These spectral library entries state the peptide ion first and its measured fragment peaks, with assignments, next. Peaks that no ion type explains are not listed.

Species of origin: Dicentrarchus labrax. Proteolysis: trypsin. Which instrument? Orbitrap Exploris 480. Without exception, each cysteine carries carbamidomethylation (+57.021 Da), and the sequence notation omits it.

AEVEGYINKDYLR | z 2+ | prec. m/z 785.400
136.076|91 (immonium Y)
173.092|379 (a2)
175.119|228 (y1)
201.087|1000 (b2)
201.122|105 (internal EV-28)
229.118|151 (internal EV)
286.140|94 (internal VEG)
288.203|44 (y2)
300.155|249 (b3)
350.135|50 (internal EGY)
429.198|46 (b4)
451.266|282 (y3)
461.261|36 (y7^2)
486.219|48 (b5)
542.792|50 (y8^2)
566.293|145 (y4)
571.304|246 (y9^2)
621.289|54 (a6)
626.820|87 (y10-18^2)
635.825|243 (y10^2)
649.282|68 (b6)
685.359|358 (y11^2)
694.389|127 (y5)
740.877|35 (y12-18^2)
749.880|68 (y12^2)
776.395|40 (parent-18^2)
776.892|54 (parent-17^2)
791.405|50 (y6-17)
808.431|511 (y6)
921.515|485 (y7)
1084.579|216 (y8)
1119.531|63 (b10)
1124.575|54 (y9-17)
1141.600|799 (y9)
1252.635|65 (y10-18)
1253.625|75 (y10-17)
1270.643|576 (y10)
1369.713|203 (y11)
Chance of being right: 99%

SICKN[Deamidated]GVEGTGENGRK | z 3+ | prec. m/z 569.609
129.102|207 (y1-18)
133.043|197 (immonium C(cam))
173.129|1000 (a2)
201.123|174 (b2)
289.133|170 (internal CK)
330.676|126 (y6^2)
361.155|57 (b3)
381.198|106 (y7^2)
404.160|66 (internal CKN[Deamidated])
409.709|156 (y8^2)
465.226|111 (y9-18^2)
502.904|147 (y14^3)
552.275|69 (y11^2)
563.605|134 (parent-18^3)
603.326|96 (y5)
609.787|176 (y12^2)
660.343|388 (y6)
664.833|54 (y13-18^2)
673.836|155 (y13^2)
744.844|128 (y14-18^2)
753.853|312 (y14^2)
760.370|71 (b7)
761.387|133 (y7)
801.389|52 (y8-17)
818.412|309 (y8)
947.450|128 (y9)
1103.547|64 (y11)
1218.568|130 (y12)
Chance of being right: 99%

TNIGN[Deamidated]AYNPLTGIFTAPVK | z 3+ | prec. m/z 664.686
120.081|239 (immonium F)
129.102|190 (y1-18)
130.086|81 (y1-17)
136.076|458 (immonium Y)
147.113|209 (y1)
159.077|83 (internal TG)
169.134|104 (internal PV-28)
183.149|289 (internal PL-28)
197.129|96 (internal PV)
211.144|119 (internal PL)
216.098|1000 (b2)
278.114|179 (internal YN)
312.191|79 (internal PLT)
329.182|138 (b3)
343.234|710 (y3)
414.271|219 (y4)
515.321|216 (y5)
555.237|80 (b6-17)
563.341|99 (y11-18^2)
662.388|511 (y6)
718.304|91 (b7-17)
735.330|133 (b7)
831.362|147 (b8-18)
832.347|225 (b8-17)
832.498|434 (y8)
849.374|574 (b8)
933.540|986 (y9)
1125.668|153 (y11-18)
1143.676|256 (y11)
Chance of being right: 90%

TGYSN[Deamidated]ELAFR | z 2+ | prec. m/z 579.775
120.081|109 (immonium F)
131.081|54 (a2)
136.076|1000 (immonium Y)
159.076|97 (b2)
175.119|201 (y1)
219.113|105 (internal AF)
223.107|45 (internal YS-28)
251.102|45 (internal YS)
506.309|69 (y4)
635.351|122 (y5)
750.377|203 (y6)
837.410|397 (y7)
1000.476|59 (y8)
1057.499|47 (y9)
Chance of being right: 99%

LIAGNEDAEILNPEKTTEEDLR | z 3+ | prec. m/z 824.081
157.134|344 (internal IA-28)
175.119|199 (y1)
185.129|150 (internal IA)
199.180|1000 (a2)
227.176|343 (b2)
288.203|406 (y2)
609.307|88 (y10^2)
666.321|86 (y11^2)
762.366|73 (y6)
779.418|107 (y13^2)
863.414|146 (y7)
879.450|122 (y15^2)
913.422|73 (b9)
936.953|167 (y16^2)
991.504|72 (y8)
1001.482|67 (y17^2)
1058.514|86 (y18^2)
1078.511|74 (y19-17^2)
1087.025|229 (y19^2)
1122.541|634 (y20^2)
1217.603|397 (y10)
1331.639|215 (y11)
1444.727|173 (y12)
Chance of being right: 99%